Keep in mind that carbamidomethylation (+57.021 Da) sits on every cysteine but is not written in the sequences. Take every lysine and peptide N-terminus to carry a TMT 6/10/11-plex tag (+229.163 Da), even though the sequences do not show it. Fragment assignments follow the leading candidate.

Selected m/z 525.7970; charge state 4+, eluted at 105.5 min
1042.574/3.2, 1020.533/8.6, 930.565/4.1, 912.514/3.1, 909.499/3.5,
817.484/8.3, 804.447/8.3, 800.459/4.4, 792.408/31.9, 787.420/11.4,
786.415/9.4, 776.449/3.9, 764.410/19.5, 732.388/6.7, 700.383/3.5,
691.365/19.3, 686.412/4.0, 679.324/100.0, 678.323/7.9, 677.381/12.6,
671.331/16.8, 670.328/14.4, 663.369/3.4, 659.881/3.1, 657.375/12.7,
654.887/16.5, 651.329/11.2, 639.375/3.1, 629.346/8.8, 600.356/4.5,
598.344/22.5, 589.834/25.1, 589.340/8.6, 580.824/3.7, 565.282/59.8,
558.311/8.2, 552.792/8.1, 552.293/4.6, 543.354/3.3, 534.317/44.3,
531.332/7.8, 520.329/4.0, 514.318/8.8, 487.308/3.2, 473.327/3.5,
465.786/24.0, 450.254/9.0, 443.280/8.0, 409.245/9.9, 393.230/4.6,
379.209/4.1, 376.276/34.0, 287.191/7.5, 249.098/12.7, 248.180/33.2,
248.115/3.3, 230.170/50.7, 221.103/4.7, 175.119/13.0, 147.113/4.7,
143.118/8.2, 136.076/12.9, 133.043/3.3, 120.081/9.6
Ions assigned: y1 +K at 376.276, y5 at 817.484, y5++ at 409.245, y6 +L at 930.565, y6++ at 465.786, y7++ +H at 534.317, y8++ +Q at 598.344, y9++ +I at 654.887, b1 +G at 287.191, b2 +Y at 450.254, b3 +D at 565.282, b4 +N at 679.324, b5 +I at 792.408, y4-NH3 at 686.412, y5-NH3 at 800.459, y8-NH3++ at 589.834, a4 at 651.329, a5 at 764.410, internal-IQH at 379.209, immonium Y at 136.076, whole tag at 230.170
Peptide call: GYDNIIQHLNNGRK (99%)
Mods: only the fixed ones
Elemental formula: C86[13C]8H152N26[15N]2O26
Cleavages seen: 10 of 13
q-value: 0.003
Taxon: Homo sapiens
Neutral mass: 2099.159 Da
Peptide ends: one end was not made by the enzyme

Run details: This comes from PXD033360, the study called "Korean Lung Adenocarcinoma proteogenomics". Material from Homo sapiens was analysed. Conditions of this sample: material: lung tissue; clinical group: never-smoker lung adenocarcinoma without EGFR or ALK alteration; extract: tryptic peptides, high-pH reversed-phase fraction, global proteome; fraction: 12. Protein cleavage by trypsin. MS2 spectra: HCD, acquired on Q Exactive.